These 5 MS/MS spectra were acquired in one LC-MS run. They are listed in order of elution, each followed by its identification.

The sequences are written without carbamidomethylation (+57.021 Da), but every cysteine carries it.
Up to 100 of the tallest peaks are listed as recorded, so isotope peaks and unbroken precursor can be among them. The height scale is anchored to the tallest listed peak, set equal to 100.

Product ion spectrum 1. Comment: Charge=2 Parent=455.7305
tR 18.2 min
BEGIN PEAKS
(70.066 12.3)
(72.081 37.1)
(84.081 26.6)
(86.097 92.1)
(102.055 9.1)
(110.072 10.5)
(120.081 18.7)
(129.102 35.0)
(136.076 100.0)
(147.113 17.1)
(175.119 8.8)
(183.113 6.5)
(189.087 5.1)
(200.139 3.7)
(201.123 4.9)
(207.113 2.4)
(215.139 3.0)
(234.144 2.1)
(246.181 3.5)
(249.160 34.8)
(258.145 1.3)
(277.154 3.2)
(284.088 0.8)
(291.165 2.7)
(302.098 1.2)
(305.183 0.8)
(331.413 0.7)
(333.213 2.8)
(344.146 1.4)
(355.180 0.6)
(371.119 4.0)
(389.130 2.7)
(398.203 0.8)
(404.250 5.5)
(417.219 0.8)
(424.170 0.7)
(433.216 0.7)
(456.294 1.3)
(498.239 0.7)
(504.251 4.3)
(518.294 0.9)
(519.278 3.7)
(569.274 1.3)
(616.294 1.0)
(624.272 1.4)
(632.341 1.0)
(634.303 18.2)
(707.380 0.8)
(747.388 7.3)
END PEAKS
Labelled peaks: 72.081 [immonium V]; 84.081 [immonium K-NH3]; 86.097 [immonium L/I]; 129.102 [y1-H2O]; 136.076 [immonium Y]; 147.113 [y1]; 246.181 [y2]; 249.160 [a2]; 258.145 [internal-ASV]; 277.154 [b2]; 302.098 [internal-DDA]; 333.213 [y3]; 344.146 [internal-LDD]; 389.130 [internal-DDAS]; 404.250 [y4]; 519.278 [y5]; 616.294 [y6-H2O]; 634.303 [y6]; 747.388 [y7]
Sequences that fit:
1. YLDDASVK 99%
Theoretical neutral mass: 909.4444 Da
Bond coverage: 7 of 7
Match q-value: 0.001

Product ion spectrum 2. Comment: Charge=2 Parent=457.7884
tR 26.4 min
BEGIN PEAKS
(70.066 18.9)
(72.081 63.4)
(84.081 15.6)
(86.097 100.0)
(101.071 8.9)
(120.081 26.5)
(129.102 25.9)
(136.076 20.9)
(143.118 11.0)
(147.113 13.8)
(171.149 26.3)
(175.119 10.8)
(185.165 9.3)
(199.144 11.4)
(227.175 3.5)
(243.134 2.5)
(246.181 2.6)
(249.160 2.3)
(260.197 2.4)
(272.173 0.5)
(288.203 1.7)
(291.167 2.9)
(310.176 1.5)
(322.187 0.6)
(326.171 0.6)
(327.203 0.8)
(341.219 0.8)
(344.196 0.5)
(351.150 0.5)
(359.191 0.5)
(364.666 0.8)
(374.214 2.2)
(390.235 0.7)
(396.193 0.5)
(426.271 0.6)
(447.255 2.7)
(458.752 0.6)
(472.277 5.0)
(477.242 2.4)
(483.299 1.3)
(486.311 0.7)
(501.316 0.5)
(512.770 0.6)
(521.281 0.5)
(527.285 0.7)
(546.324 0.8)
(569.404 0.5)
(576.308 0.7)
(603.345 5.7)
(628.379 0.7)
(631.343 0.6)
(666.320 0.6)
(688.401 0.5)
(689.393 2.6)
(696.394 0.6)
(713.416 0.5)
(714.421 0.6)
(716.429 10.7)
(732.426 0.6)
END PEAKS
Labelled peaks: 72.081 [immonium V]; 84.081 [immonium K-NH3]; 86.097 [immonium L/I]; 129.102 [y1-H2O]; 147.113 [y1]; 171.149 [a2]; 199.144 [b2]; 291.167 [y3]; 327.203 [internal-LGVG]; 390.235 [y4]; 447.255 [y5]; 546.324 [y6]; 603.345 [y7]; 716.429 [y8]
Sequences that fit:
1. VVLGVGVGSK 85%
2. anything else 15%
Theoretical neutral mass: 913.5597 Da
Bond coverage: 7 of 9
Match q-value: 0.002

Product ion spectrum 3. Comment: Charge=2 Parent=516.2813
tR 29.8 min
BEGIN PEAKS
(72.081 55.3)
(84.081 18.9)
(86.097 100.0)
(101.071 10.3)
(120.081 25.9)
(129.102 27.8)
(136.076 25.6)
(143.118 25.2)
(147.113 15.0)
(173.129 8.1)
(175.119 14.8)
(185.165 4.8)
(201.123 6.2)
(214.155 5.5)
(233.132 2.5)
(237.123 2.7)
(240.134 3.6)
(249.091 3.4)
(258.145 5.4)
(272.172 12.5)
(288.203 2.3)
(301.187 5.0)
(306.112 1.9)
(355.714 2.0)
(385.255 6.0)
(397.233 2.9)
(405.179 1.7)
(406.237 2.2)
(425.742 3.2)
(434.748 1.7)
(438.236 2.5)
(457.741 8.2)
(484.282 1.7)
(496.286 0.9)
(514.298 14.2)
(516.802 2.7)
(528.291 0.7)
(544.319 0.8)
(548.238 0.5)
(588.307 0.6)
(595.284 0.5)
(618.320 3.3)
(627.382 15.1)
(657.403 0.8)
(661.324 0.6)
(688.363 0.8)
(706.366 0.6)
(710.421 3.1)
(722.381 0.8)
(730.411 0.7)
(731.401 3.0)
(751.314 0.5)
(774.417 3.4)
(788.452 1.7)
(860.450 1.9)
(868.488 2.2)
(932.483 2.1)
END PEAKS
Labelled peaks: 72.081 [immonium V]; 86.097 [immonium L/I]; 129.102 [a2]; 175.119 [y1]; 240.134 [b3-H2O]; 249.091 [internal-TM(ox)]; 258.145 [b3]; 272.172 [y2]; 306.112 [internal-GTM(ox)]; 385.255 [y3]; 405.179 [b4]; 406.237 [y7-CH4SO^2]; 438.236 [y7^2]; 457.741 [y8-H2O^2]; 484.282 [prec-CH4SO^2]; 496.286 [y4-H2O]; 514.298 [y4]; 627.382 [y5]; 710.421 [y6-CH4SO]; 774.417 [y6]; 868.488 [y8-CH4SO]; 932.483 [y8]
Sequences that fit:
1. VGTM(ox)IEIPR 99%
Theoretical neutral mass: 1030.5481 Da
Bond coverage: 8 of 8
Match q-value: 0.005

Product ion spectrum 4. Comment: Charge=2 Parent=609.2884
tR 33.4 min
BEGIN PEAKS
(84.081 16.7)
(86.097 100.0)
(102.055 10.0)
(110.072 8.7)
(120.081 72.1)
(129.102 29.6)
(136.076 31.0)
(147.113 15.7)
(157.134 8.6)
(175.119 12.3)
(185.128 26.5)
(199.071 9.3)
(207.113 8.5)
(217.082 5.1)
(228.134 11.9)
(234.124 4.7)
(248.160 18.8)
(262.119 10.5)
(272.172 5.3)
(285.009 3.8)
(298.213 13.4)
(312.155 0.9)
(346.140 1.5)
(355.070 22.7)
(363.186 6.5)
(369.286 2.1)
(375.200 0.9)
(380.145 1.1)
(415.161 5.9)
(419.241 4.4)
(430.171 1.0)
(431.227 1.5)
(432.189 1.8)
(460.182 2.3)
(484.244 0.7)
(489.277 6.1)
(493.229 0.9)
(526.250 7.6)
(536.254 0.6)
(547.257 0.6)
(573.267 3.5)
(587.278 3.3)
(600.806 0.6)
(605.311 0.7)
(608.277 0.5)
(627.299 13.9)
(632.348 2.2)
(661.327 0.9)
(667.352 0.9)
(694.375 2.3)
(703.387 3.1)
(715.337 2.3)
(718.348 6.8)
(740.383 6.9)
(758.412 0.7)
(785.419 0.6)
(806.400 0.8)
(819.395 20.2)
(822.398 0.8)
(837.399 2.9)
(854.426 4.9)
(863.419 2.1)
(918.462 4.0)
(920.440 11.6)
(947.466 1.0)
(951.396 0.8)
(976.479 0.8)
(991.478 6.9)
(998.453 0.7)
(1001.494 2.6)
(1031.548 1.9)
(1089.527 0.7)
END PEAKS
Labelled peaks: 84.081 [immonium K-NH3]; 86.097 [immonium L/I]; 102.055 [a1]; 120.081 [immonium F]; 129.102 [y1-H2O]; 136.076 [immonium Y]; 147.113 [y1]; 199.071 [b2-H2O]; 217.082 [b2]; 228.134 [internal-NL]; 234.124 [internal-FN-CO]; 248.160 [y2]; 262.119 [internal-FN]; 346.140 [b3-H2O]; 363.186 [y3]; 375.200 [internal-FNL]; 380.145 [internal-TYD]; 460.182 [b4-H2O]; 493.229 [internal-LTYD]; 526.250 [y4]; 536.254 [y9-NH3^2]; 573.267 [b5-H2O]; 627.299 [y5]; 740.383 [y6]; 837.399 [y7-NH3]; 854.426 [y7]; 1001.494 [y8]
Sequences that fit:
1. ESFNLTYDTK 99%
Theoretical neutral mass: 1216.5612 Da
Bond coverage: 8 of 9
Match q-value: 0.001

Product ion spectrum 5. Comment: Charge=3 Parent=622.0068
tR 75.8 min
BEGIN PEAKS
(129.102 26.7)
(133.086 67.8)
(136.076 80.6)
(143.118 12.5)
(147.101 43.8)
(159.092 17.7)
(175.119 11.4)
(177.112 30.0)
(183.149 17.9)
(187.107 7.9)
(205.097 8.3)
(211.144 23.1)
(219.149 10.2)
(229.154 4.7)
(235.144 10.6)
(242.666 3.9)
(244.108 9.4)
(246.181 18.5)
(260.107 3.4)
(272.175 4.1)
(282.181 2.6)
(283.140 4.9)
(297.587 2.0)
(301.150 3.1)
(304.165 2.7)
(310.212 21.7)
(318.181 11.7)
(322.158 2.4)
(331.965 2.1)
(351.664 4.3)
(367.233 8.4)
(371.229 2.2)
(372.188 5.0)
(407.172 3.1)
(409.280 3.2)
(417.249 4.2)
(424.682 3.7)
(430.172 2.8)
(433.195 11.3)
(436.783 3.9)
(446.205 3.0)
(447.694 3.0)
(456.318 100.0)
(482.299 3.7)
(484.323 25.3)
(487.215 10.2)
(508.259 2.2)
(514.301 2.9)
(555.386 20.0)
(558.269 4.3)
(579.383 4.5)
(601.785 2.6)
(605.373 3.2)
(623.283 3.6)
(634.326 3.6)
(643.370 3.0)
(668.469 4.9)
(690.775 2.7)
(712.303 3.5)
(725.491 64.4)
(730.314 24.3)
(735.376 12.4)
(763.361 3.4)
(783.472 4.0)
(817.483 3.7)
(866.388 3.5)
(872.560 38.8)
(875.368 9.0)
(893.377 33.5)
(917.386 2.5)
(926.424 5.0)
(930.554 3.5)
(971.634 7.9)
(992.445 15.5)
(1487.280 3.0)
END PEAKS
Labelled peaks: 129.102 [y1-H2O]; 136.076 [immonium Y]; 159.092 [immonium W]; 183.149 [internal-PL-CO]; 205.097 [internal-FG]; 211.144 [internal-PL]; 229.154 [y2-NH3]; 244.108 [b5^2]; 246.181 [y2]; 283.140 [b3-H2O]; 301.150 [b3]; 304.165 [internal-VFG]; 310.212 [internal-IVP]; 318.181 [internal-FGI]; 367.233 [internal-GIVP]; 372.188 [b4]; 407.172 [internal-GWY]; 409.280 [internal-VPLV]; 417.249 [internal-VFGI]; 430.172 [internal-ADGW]; 436.783 [y8^2]; 456.318 [y4]; 487.215 [b5]; 555.386 [y5]; 668.469 [y6]; 712.303 [b7-H2O]; 725.491 [y7]; 730.314 [b7]; 872.560 [y8]; 875.368 [b8-H2O]; 893.377 [b8]; 971.634 [y9]; 992.445 [b9]
Sequences that fit:
1. GDKADGWYVFGIVPLVK 99%
Theoretical neutral mass: 1862.9931 Da
Bond coverage: 11 of 16
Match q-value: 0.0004

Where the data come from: Protease used: trypsin. Analysis was carried out on Q Exactive HF.